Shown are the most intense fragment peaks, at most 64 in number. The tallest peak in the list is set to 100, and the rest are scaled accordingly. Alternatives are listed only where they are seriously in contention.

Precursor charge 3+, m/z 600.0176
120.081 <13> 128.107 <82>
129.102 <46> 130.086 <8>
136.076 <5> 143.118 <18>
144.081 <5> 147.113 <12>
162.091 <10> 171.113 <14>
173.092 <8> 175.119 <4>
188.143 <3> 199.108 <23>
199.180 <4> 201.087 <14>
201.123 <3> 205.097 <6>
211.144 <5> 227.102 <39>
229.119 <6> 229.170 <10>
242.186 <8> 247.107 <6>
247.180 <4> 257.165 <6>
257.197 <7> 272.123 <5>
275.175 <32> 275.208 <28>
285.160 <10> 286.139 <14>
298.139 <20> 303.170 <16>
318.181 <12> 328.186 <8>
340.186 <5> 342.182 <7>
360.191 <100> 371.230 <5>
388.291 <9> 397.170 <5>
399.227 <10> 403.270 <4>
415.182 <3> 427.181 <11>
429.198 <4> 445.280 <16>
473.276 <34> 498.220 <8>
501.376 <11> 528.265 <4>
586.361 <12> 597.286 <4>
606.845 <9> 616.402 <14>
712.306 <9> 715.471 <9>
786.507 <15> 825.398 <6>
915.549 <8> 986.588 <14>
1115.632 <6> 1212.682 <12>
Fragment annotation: 147.113 [y1+ +K], 275.208 [y2+ +K], 388.291 [y3+ +I], 501.376 [y4+ +L], 616.402 [y5+ +D], 715.471 [y6+ +V], 786.507 [y7+ +A], 915.549 [y8+ +E], 986.588 [y9+ +A], 1115.632 [y10+ +E], 1212.682 [y11+ +P], 606.845 [y11++], 303.170 [b2+ +(ac)-IF], 360.191 [b3+ +G], 473.276 [b4+ +I], 586.361 [b5+ +L], 129.102 [y1-H2O+], 130.086 [y1-NH3+], 257.197 [y2-H2O+], 285.160 [b2-H2O+], 342.182 [b3-H2O+], 128.107 [a1+], 275.175 [a2+], 445.280 [a4+], 143.118 [int GI-CO], 171.113 [int GI], 173.092 [int EA-CO], 199.108 [int PE-CO], 201.087 [int EA], 201.123 [int DL-CO], 205.097 [int FG], 211.144 [int LP], 227.102 [int PE], 229.119 [int DL], 242.186 [int IK], 272.123 [int AEA], 286.139 [int AVD], 298.139 [int PEA], 318.181 [int FGI], 328.186 [int VDL], 340.186 [int LPE], 399.227 [int AVDL], 415.182 [int EAVD], 427.181 [int PEAE], 498.220 [int PEAEA], 597.286 [int PEAEAV], 120.081 [imm. F]
Leading candidate: (ac)-IFGILPEAEAVDLIKK (confidence 0.85)
Monoisotopic mass: 1797.0288 Da; Mass error: +1.2 ppm; Share of listed intensity explained: 89%; Bond coverage: 14 of 15; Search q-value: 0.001; Source protein: Pyruvate ferredoxin/flavodoxin oxidoreductase family protein (TDE_0665, Q73PY0); Species: Treponema denticola; Residues whose order the peaks leave open: I1-F2

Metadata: The sample is from Treponema denticola ATCC 35405. Sample conditions: strain: ATCC 35405. The digestion used trypsin. Spectrometer: Q Exactive.